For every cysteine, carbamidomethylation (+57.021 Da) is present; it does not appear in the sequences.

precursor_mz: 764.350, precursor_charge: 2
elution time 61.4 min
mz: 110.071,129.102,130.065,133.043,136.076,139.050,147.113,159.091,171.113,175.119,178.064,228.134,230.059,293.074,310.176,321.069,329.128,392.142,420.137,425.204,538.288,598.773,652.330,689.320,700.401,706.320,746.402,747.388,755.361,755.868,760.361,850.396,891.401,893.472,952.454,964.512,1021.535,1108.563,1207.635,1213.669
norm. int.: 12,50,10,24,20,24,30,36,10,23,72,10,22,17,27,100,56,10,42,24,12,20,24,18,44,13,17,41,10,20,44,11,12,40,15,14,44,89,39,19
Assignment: CCVSGAGALNIDYK
Match probability: 0.99
PTMs: only the fixed ones
Molecular formula: C63H102N18O22S2
Monoisotopic mass: 1526.6857 Da
Intensity explained: 53%
Precursor neutral mass: 1526.685 Da
Annotation:
129.10 → y1-H2O
133.04 → a1
136.08 → Imm-Y
147.11 → y1
228.13 → int. LN
293.07 → a2
310.18 → y2
321.07 → b2
392.14 → a3
420.14 → b3
425.20 → y3
538.29 → y4
652.33 → y5
893.47 → y8
964.51 → y9
1021.54 → y10
1108.56 → y11
1207.64 → y12

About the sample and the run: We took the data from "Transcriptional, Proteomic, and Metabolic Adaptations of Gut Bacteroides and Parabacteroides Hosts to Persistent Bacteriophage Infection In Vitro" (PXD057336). Protein cleavage by trypsin. MS2 spectra: HCD, acquired on Orbitrap Exploris 480.